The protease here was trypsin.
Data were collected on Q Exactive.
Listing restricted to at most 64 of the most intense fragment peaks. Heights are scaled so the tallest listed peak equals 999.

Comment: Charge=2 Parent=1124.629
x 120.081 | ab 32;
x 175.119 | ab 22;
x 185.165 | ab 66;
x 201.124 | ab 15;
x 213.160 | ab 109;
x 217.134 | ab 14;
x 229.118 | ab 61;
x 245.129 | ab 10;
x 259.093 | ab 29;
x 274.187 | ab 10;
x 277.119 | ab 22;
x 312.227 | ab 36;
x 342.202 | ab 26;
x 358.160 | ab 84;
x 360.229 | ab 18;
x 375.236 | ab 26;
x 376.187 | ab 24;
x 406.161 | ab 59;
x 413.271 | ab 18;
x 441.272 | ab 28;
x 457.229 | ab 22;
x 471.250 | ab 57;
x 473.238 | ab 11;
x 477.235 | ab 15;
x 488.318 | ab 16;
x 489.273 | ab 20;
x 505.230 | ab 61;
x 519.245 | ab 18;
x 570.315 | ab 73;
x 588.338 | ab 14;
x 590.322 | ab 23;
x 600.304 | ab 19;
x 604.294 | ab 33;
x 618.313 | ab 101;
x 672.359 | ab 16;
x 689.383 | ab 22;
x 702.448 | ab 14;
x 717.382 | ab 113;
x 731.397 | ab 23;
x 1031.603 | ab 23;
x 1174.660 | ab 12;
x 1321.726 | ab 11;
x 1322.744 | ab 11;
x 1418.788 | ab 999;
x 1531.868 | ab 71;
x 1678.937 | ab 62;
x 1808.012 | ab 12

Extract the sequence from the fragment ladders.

The precursor, m/z 1124.629 with charge state 2+, has neutral mass 2247.243 Da.

y fragments, read from the C-terminus, starting with one water and one proton (19.018):
y1 175.119: +156.101 = R
y2 274.187: +99.068 = V
y3 375.236: +101.049 = T
y4 488.318: +113.082 = L/I
y6 702.448: +214.130 = a gap that could be L/I + T
y? 1031.603: +329.155 = an open gap
y? 1174.660: +143.057 = E(+14.02)
y? 1321.726: +147.066 = F
y? 1418.788: +97.062 = P
y? 1531.868: +113.080 = L/I
y? 1678.937: +147.069 = F
MH+ exceeds the last y ion by 569.31, corresponding to an open gap

With a proton (1.007) as the starting point, the b ladder from the N-terminus reads:
b2 213.160: +212.153 = a gap that could be L/I + V
b3 312.227: +99.067 = V
b4 441.272: +129.045 = E
b5 570.315: +129.043 = E
b6 717.382: +147.067 = F

So far the sequence reads <gap 212.153>VEEFLPFE[+14.0157]<gap 329.155><gap 214.130>LTVR, with masses in place of the unread parts. Read L as L or I.

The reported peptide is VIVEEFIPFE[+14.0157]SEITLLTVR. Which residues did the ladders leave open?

212.153 Da is VI, whose residues add up to 212.152.
329.155 Da is SEI, whose residues add up to 329.159.
214.130 Da is TL, whose residues add up to 214.132.
Peptide mass: 2247.240 Da (calculated).

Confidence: 0.85
Peak annotations: 175.119 is y1, 274.187 is y2, 375.236 is y3, 488.318 is y4, 702.448 is y6, 1031.603 is y9, 1174.660 is y10, 1321.726 is y11, 1418.788 is y12, 1531.868 is y13, 1678.937 is y14, 1808.012 is y15, 213.160 is b2, 312.227 is b3, 441.272 is b4, 570.315 is b5, 717.382 is b6, 185.165 is a2, 689.383 is a6, 201.124 is int TV, 217.134 is int PF-CO, 229.118 is int VE, 245.129 is int PF, 259.093 is int EE, 277.119 is int EF, 342.202 is int IVE, 358.160 is int VEE, 406.161 is int EEF, 505.230 is int VEEF, 519.245 is int EEFI, 120.081 is Imm-F